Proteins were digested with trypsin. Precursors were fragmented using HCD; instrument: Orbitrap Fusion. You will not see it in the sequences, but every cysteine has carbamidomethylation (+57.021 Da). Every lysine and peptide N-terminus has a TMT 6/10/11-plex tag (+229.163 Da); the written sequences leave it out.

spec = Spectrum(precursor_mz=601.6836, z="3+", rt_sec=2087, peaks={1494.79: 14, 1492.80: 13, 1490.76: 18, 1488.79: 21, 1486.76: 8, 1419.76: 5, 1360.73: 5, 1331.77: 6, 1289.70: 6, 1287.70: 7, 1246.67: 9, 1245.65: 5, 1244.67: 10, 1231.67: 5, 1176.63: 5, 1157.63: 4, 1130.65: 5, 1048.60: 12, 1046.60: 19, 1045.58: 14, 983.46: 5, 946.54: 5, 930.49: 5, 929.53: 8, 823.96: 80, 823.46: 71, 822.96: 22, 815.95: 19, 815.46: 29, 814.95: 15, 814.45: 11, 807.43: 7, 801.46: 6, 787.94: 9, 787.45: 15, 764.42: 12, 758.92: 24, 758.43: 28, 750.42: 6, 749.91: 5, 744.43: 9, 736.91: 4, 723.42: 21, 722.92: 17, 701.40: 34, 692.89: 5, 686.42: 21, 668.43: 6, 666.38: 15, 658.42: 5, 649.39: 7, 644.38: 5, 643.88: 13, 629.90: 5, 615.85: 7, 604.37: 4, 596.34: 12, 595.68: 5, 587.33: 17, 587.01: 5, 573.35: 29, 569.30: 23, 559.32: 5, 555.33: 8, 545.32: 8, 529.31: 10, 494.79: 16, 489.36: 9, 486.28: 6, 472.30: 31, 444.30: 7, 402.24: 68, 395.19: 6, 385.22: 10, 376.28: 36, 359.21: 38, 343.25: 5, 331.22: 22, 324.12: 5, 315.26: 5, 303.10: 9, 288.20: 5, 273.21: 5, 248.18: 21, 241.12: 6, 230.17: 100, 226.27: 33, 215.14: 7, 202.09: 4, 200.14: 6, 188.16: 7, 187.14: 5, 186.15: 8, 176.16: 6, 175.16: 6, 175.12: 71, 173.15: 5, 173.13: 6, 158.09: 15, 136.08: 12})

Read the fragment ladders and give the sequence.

Converting the precursor at m/z 601.6836 (3+) to neutral mass gives 1802.029 Da.

y-ion series, C-terminus onward, starting at 19.018 (water plus a proton):
y1 175.12: +156.10 = R
y2 288.20: +113.08 = L/I
y3 402.24: +114.04 = N
Step from the last y ion to MH+: 1400.80 = an open gap

b series read N-terminus first; origin at a proton (1.007):
b1 359.21: +358.20 = E with the terminal +229.16
b2 472.30: +113.09 = L/I
b3 573.35: +101.05 = T
b4 686.42: +113.07 = L/I
b5 815.46: +129.04 = E

Given the precursor mass, the b ion at 815.46 and the y ion at 402.24 break bonds that are 586.34 apart: an open gap

Combined: ELTLE[gap 586.34]NLR. These steps give only the mass of each gap. Read L as L or I.

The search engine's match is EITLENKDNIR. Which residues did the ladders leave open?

586.34 = NK[+229.1629]D (calculated 586.328)
The whole peptide comes to 1802.030 Da, against 1802.029 measured.

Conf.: 0.99
Assigned peaks:
175.12 y1 +R
288.20 y2 +I
402.24 y3 +N
494.79 y6++ +NKD
559.32 y7++ +E
615.85 y8++ +L
1331.77 y9 +T
666.38 y9++
722.92 y10++ +I
359.21 b1 +E
472.30 b2 +I
573.35 b3 +T
686.42 b4 +L
815.46 b5 +E
929.53 b6 +N
643.88 b7++ +K
701.40 b8++ +D
758.43 b9++ +N
814.95 b10++ +I
158.09 y1-NH3
385.22 y3-NH3
486.28 y6-NH3++
555.33 b3-H2O
668.43 b4-H2O
692.89 b8-NH3++
749.91 b9-NH3++
331.22 a1
444.30 a2
595.68 p-H2O+++
587.33 internal NKD
230.17 whole tag
723.42 y10++ M+1